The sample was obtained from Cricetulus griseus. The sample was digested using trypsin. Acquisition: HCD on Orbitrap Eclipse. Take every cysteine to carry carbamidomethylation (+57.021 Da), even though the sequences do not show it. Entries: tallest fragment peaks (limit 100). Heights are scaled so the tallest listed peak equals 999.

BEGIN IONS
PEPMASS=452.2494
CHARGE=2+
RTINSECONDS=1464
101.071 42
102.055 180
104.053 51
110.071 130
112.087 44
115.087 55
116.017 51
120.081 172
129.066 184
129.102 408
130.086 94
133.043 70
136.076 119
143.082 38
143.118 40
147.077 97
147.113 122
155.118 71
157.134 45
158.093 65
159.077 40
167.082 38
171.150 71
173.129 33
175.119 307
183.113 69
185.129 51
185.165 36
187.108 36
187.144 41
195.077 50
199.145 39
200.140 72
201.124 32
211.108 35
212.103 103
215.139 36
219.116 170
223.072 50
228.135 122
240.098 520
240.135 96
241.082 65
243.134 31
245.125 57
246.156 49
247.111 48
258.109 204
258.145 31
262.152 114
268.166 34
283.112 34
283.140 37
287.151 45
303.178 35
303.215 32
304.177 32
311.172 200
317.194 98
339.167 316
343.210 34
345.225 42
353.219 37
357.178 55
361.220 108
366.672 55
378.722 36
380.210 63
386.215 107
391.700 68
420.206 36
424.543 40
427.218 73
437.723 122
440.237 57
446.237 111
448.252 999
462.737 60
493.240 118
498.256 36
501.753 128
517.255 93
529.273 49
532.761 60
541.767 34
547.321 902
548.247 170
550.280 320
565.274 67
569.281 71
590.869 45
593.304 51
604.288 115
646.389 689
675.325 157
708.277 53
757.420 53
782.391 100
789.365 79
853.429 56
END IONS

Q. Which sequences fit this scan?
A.
1. EQVVSVSR, firm, 99%

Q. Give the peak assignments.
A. 175.12: y1 +R | 262.15: y2 +S | 361.22: y3 +V | 448.25: y4 +S | 547.32: y5 +V | 646.39: y6 +V | 258.11: b2 +EQ | 357.18: b3 +V | 158.09: y1-17 | 245.13: y2-17 | 343.21: y3-18 | 757.42: y7-17 | 378.72: y7-18^2 | 240.10: b2-18 | 241.08: b2-17 | 339.17: b3-18 | 102.06: a1 | 171.15: VV-28 internal | 187.11: VS internal | 199.15: VV internal | 200.14: QV-28 internal | 228.14: QV internal | 101.07: imm Q | 112.09: imm R-17